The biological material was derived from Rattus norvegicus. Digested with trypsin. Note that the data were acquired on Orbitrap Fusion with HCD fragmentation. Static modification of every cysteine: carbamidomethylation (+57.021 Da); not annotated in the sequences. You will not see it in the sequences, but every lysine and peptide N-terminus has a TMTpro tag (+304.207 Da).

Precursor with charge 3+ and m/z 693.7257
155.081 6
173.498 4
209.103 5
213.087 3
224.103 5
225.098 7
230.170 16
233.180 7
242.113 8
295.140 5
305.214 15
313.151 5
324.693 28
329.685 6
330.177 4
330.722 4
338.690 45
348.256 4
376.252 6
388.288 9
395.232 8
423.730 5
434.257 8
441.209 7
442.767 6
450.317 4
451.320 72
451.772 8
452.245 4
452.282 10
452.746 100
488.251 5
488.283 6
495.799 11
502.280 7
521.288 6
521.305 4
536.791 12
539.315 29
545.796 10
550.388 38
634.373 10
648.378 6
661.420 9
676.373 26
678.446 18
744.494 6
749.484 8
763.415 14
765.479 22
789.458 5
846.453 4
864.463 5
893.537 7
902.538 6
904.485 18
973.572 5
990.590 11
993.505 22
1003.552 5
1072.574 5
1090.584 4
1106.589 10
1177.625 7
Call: ESLETEIAHSQVK, confident
Theoretical neutral mass: 2078.1505 Da | Error: +2.3 ppm | Matched intensity: 36% | Backbone bonds with an ion: 12 of 12 | Species: Rattus norvegicus | Order taken from the database: none
What each peak is: [(451.320, "y1"), (550.388, "y2"), (765.479, "y4"), (993.505, "b6"), (678.446, "y3"), (305.214, "intact tag"), (763.415, "b4"), (1106.589, "b7"), (634.373, "b3"), (661.420, "y3-NH3"), (434.257, "b1"), (451.772, "y5++"), (1177.625, "b8"), (902.538, "y5"), (442.767, "y5-H2O++"), (521.288, "b2"), (864.463, "b5"), (973.572, "y6"), (846.453, "b5-H2O")]